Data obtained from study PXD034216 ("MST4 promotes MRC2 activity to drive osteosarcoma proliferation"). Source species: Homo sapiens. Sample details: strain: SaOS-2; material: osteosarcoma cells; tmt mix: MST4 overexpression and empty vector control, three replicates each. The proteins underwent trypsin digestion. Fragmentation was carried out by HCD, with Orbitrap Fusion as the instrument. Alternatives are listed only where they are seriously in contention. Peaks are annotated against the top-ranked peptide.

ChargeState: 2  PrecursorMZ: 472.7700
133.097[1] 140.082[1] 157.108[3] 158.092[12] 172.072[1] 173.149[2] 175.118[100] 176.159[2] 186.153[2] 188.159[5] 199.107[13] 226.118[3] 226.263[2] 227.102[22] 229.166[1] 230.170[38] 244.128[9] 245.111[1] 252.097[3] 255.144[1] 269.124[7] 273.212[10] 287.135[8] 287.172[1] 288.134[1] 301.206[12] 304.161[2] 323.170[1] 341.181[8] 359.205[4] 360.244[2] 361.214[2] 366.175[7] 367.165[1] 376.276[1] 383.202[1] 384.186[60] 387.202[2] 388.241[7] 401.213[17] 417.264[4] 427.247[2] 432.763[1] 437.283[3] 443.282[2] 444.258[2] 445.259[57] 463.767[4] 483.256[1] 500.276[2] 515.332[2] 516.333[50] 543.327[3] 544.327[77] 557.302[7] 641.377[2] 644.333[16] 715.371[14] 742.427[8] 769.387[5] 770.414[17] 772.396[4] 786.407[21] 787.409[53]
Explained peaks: {"175.118": "y1 +R", "304.161": "y2 +E", "401.213": "y3 +P", "500.276": "y4 +V", "557.302": "y5 +G", "644.333": "y6 +S", "301.206": "b1 +[TMT6plex]-A", "388.241": "b2 +S", "445.259": "b3 +G", "544.327": "b4 +V", "641.377": "b5 +P", "157.108": "y1-H2O", "158.092": "y1-NH3", "287.135": "y2-NH3", "383.202": "y3-H2O", "384.186": "y3-NH3", "483.256": "y4-NH3", "427.247": "b3-H2O", "273.212": "a1", "360.244": "a2", "417.264": "a3", "516.333": "a4", "463.767": "precursor-H2O++", "199.107": "int. PE-CO", "226.118": "int. SGV-H2O", "227.102": "int. PE", "244.128": "int. SGV", "341.181": "int. SGVP", "230.170": "whole tag"}
Putative IDs: {"[TMT6plex]-ASGVPER": "almost certain, 99%"}
Mods: a TMT 6/10/11-plex tag on the N-terminus
Formula: C37[13C]4H70N11[15N]O13
Mass error: -3.7 ppm
From protein: Tubulin--tyrosine ligase-like protein 12 (TTLL12, Q14166)
Protein's organism: Homo sapiens